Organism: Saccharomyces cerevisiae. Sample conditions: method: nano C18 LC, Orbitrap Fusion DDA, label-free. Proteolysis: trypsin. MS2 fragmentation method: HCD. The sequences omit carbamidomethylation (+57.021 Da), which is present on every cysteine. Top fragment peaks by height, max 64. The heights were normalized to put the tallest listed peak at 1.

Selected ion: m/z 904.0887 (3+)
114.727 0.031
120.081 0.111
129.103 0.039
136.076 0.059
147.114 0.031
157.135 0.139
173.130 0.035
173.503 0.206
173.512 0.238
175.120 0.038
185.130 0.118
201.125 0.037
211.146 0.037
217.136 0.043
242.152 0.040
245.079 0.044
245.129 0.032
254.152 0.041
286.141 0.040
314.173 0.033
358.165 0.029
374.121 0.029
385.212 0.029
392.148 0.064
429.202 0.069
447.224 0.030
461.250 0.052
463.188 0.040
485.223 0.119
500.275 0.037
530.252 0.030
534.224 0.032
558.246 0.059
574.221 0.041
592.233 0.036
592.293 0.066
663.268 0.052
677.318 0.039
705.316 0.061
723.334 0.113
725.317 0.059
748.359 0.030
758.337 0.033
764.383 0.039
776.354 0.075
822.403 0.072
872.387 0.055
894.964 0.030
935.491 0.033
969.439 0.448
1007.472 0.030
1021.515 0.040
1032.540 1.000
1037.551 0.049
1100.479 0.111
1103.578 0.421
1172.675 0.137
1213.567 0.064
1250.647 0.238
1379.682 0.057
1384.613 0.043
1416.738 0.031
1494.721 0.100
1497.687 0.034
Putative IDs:
1. GDLGGFYTVDQSSGILMPFYDEGNK	90%
Formula: C121H176N28O41S
Error: +6.4 ppm
Bond coverage: 9 of 24
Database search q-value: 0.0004
Protein match: Coronin-like protein (CRN1, Q06440)
Order not shown by the fragments: G1-L3, G4-G14, Y20-D21, E22-N24
Peak identities: 969.439 (y8); 485.223 (y8++); 1100.479 (y9); 120.081 (immonium F); 1213.567 (y10); 136.076 (immonium Y); 725.317 (y6); 872.387 (y7); 1384.613 (b14); 286.141 (b3); 129.103 (y1-H2O); 1497.687 (b15); 147.114 (y1); 447.224 (y4)